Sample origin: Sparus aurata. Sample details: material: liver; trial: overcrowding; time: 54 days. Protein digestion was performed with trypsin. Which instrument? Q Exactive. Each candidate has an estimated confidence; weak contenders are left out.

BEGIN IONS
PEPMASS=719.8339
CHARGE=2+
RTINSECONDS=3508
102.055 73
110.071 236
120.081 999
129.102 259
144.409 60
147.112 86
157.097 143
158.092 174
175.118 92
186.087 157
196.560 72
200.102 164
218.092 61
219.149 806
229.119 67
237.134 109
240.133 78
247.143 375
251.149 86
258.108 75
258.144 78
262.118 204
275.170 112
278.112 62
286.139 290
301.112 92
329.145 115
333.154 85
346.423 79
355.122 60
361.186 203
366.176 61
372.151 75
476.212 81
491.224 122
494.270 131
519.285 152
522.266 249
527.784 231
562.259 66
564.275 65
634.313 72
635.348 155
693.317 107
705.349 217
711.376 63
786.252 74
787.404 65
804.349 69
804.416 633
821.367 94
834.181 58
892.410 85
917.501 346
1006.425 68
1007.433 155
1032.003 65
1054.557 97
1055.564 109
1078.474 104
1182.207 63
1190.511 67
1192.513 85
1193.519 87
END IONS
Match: VFNADAQEAW[Dioxidation]QK - 0.90
PTMs: dioxidation on W10; Calculated mass: 1437.6525 Da; Bonds covered: 9 of 11; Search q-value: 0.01; Species: Sparus aurata; Order taken from the database: V1-F2, A9-W10
Fragment annotation: {"102.055": "E immonium", "120.081": "F immonium", "129.102": "y1-H2O", "147.112": "y1", "219.149": "a2", "247.143": "b2", "258.108": "int(ADA)", "258.144": "y2-NH3", "275.170": "y2", "301.112": "int(NAD)", "329.145": "int(AQE)", "333.154": "int(FNA)", "361.186": "b3", "372.151": "int(NADA)", "476.212": "y3-NH3", "564.275": "y4", "693.317": "y5", "804.349": "y6-NH3", "821.367": "y6", "892.410": "y7", "1007.433": "y8", "1078.474": "y9", "1192.513": "y10", "1193.519": "y10 M+1"}